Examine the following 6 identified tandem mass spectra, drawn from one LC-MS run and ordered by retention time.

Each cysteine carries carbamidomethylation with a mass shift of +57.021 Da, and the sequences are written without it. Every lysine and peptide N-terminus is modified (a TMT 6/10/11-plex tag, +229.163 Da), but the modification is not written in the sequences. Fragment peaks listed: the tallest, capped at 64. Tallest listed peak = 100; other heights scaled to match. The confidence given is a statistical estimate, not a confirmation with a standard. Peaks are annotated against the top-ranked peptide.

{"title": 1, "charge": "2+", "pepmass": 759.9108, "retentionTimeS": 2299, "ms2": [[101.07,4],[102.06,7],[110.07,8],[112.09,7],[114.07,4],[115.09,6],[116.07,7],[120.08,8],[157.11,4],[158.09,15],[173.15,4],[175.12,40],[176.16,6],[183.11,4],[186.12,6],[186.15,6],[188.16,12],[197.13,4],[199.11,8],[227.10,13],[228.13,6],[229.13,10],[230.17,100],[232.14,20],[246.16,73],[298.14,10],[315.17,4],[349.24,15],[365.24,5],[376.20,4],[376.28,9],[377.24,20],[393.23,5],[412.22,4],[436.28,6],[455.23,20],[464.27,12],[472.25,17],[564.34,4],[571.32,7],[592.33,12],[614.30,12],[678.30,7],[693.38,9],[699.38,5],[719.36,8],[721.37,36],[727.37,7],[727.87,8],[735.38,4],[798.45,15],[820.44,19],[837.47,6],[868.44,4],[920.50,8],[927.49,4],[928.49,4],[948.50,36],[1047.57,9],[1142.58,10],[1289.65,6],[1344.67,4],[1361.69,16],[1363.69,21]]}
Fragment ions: 175.12 = y1 +R | 246.16 = y2 +A | 472.25 = y4 +PE | 571.32 = y5 +V | 699.38 = y6 +Q | 798.45 = y7 +V | 927.49 = y8 +E | 1142.58 = y10 +SQ | 377.24 = b1 +F | 464.27 = b2 +S | 592.33 = b3 +Q | 721.37 = b4 +E | 820.44 = b5 +V | 948.50 = b6 +Q | 1047.57 = b7 +V | 157.11 = y1-H2O | 158.09 = y1-NH3 | 229.13 = y2-NH3 | 455.23 = y4-NH3 | 349.24 = a1 | 436.28 = a2 | 564.34 = a3 | 693.38 = a4 | 920.50 = a6 | 197.13 = int. VP | 199.11 = int. PE-CO | 227.10 = int. PE | 228.13 = int. VQ | 298.14 = int. PEA | 101.07 = Imm-Q | 102.06 = Imm-E | 112.09 = Imm-R-NH3 | 120.08 = Imm-F | 230.17 = whole tag | 928.49 = y8 isotope
Top candidate: FSQEVQVPEAR - 99%

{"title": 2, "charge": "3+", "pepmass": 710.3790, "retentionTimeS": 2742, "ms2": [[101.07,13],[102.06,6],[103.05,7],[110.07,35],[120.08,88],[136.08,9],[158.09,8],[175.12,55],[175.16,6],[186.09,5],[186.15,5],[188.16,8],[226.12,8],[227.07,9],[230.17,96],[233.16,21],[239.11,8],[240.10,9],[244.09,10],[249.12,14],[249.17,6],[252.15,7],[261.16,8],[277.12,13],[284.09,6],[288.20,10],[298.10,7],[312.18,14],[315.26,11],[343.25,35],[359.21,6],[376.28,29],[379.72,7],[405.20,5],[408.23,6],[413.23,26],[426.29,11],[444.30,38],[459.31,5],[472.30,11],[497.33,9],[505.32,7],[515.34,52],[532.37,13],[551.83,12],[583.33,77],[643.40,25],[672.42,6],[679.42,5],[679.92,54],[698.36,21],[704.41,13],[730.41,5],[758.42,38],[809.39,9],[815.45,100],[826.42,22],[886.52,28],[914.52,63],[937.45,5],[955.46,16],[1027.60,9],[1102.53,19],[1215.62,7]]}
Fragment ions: 175.12 = y1 +R | 312.18 = y2 +H | 413.23 = y3 +T | 583.33 = y5 +GL | 698.36 = y6 +D | 826.42 = y7 +Q | 955.46 = y8 +E | 1102.53 = y9 +F | 1215.62 = y10 +I | 343.25 = b1 +L | 444.30 = b2 +T | 515.34 = b3 +A | 643.40 = b4 +Q | 758.42 = b5 +D | 815.45 = b6 +G | 914.52 = b7 +V | 1027.60 = b8 +I | 158.09 = y1-NH3 | 809.39 = y7-NH3 | 405.20 = y7-NH3(2+) | 937.45 = y8-H2O | 426.29 = b2-H2O | 497.33 = b3-H2O | 315.26 = a1 | 886.52 = a7 | 233.16 = int. IF-CO | 239.11 = int. TH | 244.09 = int. QD | 249.12 = int. FE-CO | 261.16 = int. IF | 277.12 = int. FE | 101.07 = Imm-Q | 102.06 = Imm-E | 110.07 = Imm-H | 120.08 = Imm-F | 230.17 = whole tag
Top candidate: LTAQDGVIFEQDGLTHR - 99%

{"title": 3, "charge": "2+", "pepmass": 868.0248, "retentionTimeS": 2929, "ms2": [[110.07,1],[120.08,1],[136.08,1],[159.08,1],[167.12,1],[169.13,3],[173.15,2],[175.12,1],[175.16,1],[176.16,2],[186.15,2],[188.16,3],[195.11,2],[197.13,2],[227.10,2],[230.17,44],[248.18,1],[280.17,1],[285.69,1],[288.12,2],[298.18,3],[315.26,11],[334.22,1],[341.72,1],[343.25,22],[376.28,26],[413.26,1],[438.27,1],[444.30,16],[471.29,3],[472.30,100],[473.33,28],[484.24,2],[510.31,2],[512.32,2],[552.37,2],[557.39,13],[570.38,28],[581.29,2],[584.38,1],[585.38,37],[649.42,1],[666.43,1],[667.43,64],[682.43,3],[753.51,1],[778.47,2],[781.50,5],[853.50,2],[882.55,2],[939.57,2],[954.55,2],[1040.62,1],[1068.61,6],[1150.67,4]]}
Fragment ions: 376.28 = y1 +K | 473.33 = y2 +P | 570.38 = y3 +P | 667.43 = y4 +P | 853.50 = y6 +GE | 954.55 = y7 +T | 1150.67 = y9 +PV | 343.25 = b1 +L | 472.30 = b2 +E | 585.38 = b3 +I | 682.43 = b4 +P | 781.50 = b5 +V | 882.55 = b6 +T | 939.57 = b7 +G | 1068.61 = b8 +E | 552.37 = y3-H2O | 649.42 = y4-H2O | 778.47 = y5-H2O | 315.26 = a1 | 444.30 = a2 | 557.39 = a3 | 753.51 = a5 | 1040.62 = a8 | 159.08 = int. TG | 167.12 = int. PP-CO | 169.13 = int. PV-CO | 195.11 = int. PP | 197.13 = int. PV | 227.10 = int. EP | 280.17 = int. PVT-H2O | 288.12 = int. TGE | 298.18 = int. PVT | 484.24 = int. PVTGE | 581.29 = int. PVTGEP | 230.17 = whole tag
Top candidate: LEIPVTGEPPPK - 99%

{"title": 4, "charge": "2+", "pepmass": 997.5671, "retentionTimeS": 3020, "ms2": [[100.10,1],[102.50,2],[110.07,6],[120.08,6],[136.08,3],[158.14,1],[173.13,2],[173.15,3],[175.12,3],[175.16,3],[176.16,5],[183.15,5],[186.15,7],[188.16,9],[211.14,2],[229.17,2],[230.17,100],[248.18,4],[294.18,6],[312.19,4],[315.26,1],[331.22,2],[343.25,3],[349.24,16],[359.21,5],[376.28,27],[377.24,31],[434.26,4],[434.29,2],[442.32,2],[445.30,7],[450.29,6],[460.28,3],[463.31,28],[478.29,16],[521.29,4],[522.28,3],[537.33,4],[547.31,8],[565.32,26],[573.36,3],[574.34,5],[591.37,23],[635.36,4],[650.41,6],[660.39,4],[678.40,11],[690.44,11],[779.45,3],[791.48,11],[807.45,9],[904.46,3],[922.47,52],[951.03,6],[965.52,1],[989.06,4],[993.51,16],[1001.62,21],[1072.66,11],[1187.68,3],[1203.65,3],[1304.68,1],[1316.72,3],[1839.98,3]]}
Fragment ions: 376.28 = y1 +K | 463.31 = y2 +S | 591.37 = y3 +Q | 690.44 = y4 +V | 791.48 = y5 +T | 1001.62 = y7 +PI | 1072.66 = y8 +A | 1187.68 = y9 +D | 1316.72 = y10 +E | 377.24 = b1 +F | 478.29 = b2 +T | 565.32 = b3 +S | 678.40 = b4 +I | 807.45 = b5 +E | 922.47 = b6 +D | 993.51 = b7 +A | 1203.65 = b9 +PI | 1304.68 = b10 +T | 445.30 = y2-H2O | 573.36 = y3-H2O | 574.34 = y3-NH3 | 460.28 = b2-H2O | 547.31 = b3-H2O | 660.39 = b4-H2O | 904.46 = b6-H2O | 349.24 = a1 | 450.29 = a2 | 537.33 = a3 | 650.41 = a4 | 779.45 = a5 | 965.52 = a7 | 989.06 = prec-NH3(2+) | 183.15 = int. PI-CO | 211.14 = int. PI | 294.18 = int. PIT-H2O | 312.19 = int. PIT | 120.08 = Imm-F | 230.17 = whole tag
Top candidate: FTSIEDAPITVQSK - 99%

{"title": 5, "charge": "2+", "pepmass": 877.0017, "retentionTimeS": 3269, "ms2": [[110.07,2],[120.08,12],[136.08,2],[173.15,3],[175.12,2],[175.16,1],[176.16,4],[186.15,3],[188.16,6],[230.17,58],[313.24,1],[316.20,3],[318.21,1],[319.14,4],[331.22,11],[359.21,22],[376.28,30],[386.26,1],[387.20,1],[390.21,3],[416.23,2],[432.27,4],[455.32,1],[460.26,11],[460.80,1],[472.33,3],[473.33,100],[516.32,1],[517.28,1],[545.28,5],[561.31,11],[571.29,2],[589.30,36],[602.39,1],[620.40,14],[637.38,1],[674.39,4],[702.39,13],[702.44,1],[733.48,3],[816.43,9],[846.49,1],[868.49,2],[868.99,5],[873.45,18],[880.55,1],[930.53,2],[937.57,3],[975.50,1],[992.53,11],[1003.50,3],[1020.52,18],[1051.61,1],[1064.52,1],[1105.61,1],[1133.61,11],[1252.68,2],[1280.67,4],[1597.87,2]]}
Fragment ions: 376.28 = y1 +K | 473.33 = y2 +P | 620.40 = y3 +F | 733.48 = y4 +L | 880.55 = y5 +F | 937.57 = y6 +G | 1051.61 = y7 +N | 359.21 = b1 +E | 460.26 = b2 +T | 589.30 = b3 +E | 702.39 = b4 +I | 816.43 = b5 +N | 873.45 = b6 +G | 1020.52 = b7 +F | 1133.61 = b8 +L | 1280.67 = b9 +F | 455.32 = y2-H2O | 602.39 = y3-H2O | 571.29 = b3-H2O | 1003.50 = b7-NH3 | 331.22 = a1 | 432.27 = a2 | 561.31 = a3 | 674.39 = a4 | 992.53 = a7 | 1105.61 = a8 | 1252.68 = a9 | 868.49 = prec-NH3(2+) | 319.14 = int. NGF | 120.08 = Imm-F | 230.17 = whole tag
Top candidate: ETEINGFLFPK - 99%

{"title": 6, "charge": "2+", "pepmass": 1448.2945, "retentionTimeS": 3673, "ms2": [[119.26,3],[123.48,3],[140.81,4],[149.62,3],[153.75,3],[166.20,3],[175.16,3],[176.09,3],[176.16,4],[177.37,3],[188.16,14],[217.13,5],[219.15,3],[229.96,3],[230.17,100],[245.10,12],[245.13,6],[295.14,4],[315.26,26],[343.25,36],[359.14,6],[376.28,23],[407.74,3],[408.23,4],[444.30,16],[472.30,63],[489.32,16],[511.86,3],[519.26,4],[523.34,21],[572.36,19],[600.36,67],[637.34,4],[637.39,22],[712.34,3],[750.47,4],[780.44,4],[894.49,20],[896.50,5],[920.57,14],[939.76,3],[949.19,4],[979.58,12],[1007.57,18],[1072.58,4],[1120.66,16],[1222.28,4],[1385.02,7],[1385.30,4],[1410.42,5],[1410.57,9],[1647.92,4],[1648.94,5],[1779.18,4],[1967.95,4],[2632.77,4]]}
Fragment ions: 376.28 = y1 +K | 523.34 = y2 +F | 637.39 = y3 +N | 750.47 = y4 +L | 920.57 = y6 +GL | 343.25 = b1 +L | 472.30 = b2 +E | 600.36 = b3 +Q | 1647.92 = y13-CH4SO | 780.44 = b5-CH4SO | 894.49 = b6-CH4SO | 1007.57 = b7-CH4SO | 1120.66 = b8-CH4SO | 315.26 = a1 | 444.30 = a2 | 572.36 = a3 | 217.13 = int. PF-CO | 245.10 = int. PM(ox) | 245.13 = int. PF | 359.14 = int. PM(ox)N | 230.17 = whole tag | 1648.94 = y13-CH4SO isotope
Top candidate: LEQPM(ox)NLIPFVETAM(ox)GLLNFK - 90%

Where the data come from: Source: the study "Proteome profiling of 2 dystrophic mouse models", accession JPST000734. The sample analysed here came from Mus musculus. Conditions of this sample: strain: C57BL/6 background; material: tibialis anterior muscle; health: mixed: healthy and Duchenne muscular dystrophy models; multiplexed genotypes: wild type, mdx, mdx52 (3 mice each); fraction: IEF fraction 47. Proteolytic enzyme: trypsin. MS instrument: Q Exactive | fragmentation: HCD.